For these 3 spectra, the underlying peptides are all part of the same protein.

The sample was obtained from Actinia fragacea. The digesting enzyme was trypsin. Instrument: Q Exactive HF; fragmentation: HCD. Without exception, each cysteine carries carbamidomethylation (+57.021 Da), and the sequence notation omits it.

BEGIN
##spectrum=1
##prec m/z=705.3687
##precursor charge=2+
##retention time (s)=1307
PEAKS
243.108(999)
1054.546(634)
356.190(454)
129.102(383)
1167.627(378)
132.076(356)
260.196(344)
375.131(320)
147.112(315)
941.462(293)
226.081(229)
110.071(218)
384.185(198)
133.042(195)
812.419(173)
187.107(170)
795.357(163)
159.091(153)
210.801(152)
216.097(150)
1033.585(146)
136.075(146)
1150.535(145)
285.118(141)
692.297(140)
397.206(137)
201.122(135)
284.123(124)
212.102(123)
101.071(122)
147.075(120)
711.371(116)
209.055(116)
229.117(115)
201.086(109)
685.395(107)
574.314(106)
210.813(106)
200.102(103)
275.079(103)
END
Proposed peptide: NQILETHQADLK
Confidence: 99%
Lower-ranked matches: none in contention
Fragment assignments:
243.108: b2
1054.546: y9
356.190: b3
129.102: y1-H2O
1167.627: y10
260.196: y2
147.112: y1
941.462: y8
226.081: b2-NH3
110.071: immonium H
812.419: y7
1150.535: b10
201.122: internal DL-CO
101.071: immonium Q
711.371: y6
229.117: internal DL
574.314: y5
200.102: internal QA

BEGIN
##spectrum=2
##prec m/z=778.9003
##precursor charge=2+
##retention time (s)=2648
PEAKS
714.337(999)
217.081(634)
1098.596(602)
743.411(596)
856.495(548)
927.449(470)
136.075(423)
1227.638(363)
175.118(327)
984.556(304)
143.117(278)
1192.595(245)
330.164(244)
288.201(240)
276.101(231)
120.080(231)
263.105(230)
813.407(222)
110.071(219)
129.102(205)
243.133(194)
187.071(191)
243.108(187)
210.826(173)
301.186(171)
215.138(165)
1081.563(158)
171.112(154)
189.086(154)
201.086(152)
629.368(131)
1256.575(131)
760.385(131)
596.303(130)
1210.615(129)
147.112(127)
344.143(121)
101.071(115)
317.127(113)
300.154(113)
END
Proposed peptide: SELENQLNNNLIR
Confidence: 99%
Lower-ranked matches: none in contention
Fragment assignments:
217.081: b2
1098.596: y9
743.411: y6
856.495: y7
1227.638: y10
175.118: y1
984.556: y8
330.164: b3
288.201: y2
243.133: internal EL
243.108: internal NQ
215.138: internal EL-CO
1081.563: y9-NH3
189.086: a2
629.368: y5
1210.615: y10-NH3
101.071: immonium Q

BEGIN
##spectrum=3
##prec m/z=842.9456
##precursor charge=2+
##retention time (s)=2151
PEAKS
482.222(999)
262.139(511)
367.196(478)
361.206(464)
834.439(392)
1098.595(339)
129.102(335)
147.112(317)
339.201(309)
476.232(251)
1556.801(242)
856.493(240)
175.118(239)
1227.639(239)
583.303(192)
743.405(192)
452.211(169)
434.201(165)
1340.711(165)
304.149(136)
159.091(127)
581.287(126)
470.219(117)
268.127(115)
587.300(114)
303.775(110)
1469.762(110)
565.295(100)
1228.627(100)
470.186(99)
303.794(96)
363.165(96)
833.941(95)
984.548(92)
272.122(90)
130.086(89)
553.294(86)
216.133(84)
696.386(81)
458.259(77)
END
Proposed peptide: KSELENQLNNNLIR
Confidence: 90%
Lower-ranked matches: none in contention
Fragment assignments:
834.439: parent-NH3++
1098.595: y9
1556.801: y13
856.493: y7
175.118: y1
1227.639: y10
743.405: y6
1340.711: y11
587.300: b5
1469.762: y12
833.941: parent-H2O++
984.548: y8
216.133: b2
458.259: b4

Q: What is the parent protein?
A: Structural maintenance of chromosomes protein (LOC116301962, A0A6P8IKN2, Actinia tenebrosa).

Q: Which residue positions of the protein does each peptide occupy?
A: KSELENQLNNNLIR (817-830), SELENQLNNNLIR (818-830), NQILETHQADLK (848-859).

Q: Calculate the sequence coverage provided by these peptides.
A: Covered residues: 26/1204 (2%).